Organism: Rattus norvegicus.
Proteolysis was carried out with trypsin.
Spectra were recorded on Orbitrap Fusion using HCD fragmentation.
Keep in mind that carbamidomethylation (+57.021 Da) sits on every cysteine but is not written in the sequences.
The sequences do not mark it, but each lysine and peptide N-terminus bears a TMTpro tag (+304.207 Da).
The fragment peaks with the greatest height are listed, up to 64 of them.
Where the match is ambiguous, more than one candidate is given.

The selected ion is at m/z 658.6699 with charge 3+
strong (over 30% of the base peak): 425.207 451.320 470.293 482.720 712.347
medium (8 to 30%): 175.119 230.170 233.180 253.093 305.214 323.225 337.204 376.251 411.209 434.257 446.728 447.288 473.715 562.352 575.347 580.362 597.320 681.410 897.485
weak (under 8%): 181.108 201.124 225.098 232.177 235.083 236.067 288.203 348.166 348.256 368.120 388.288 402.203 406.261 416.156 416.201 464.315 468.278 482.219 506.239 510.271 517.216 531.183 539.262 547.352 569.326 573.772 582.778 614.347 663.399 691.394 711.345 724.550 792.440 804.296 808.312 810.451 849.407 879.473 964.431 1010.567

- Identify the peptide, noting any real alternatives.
  EYDHDLSETEK
Assignment confidence: secure, 99%
Also possible: none

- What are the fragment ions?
  internal LS 201.124, internal DH-CO 225.098, internal DH 253.093, whole tag 305.214, internal DHD 368.120, a1 406.261, internal YDH 416.156, b4-H2O^2+ 416.201, b4^2+ 425.207, b1 434.257, y1 451.320, b5-H2O^2+ 473.715, b5^2+ 482.720, internal YDHD 531.183, b6^2+ 539.262, y2-H2O 562.352, a2 569.326, b7-H2O^2+ 573.772, y2 580.362, b7^2+ 582.778, b2 597.320, y3-H2O 663.399, y3 681.410, b3 712.347, y4-H2O 792.440, y4 810.451, b4 849.407, y5-H2O 879.473, y5 897.485, b5 964.431, y6 1010.567

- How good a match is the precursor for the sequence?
  The deviation from the calculated m/z of 658.6698 is +0.2 ppm.

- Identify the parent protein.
  Coiled-coil domain containing 85A (Ccdc85a, A0ABK0LS67), residues 531 to 541.

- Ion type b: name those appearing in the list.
  b1, b2, b3, b4, b5, b6 and b7.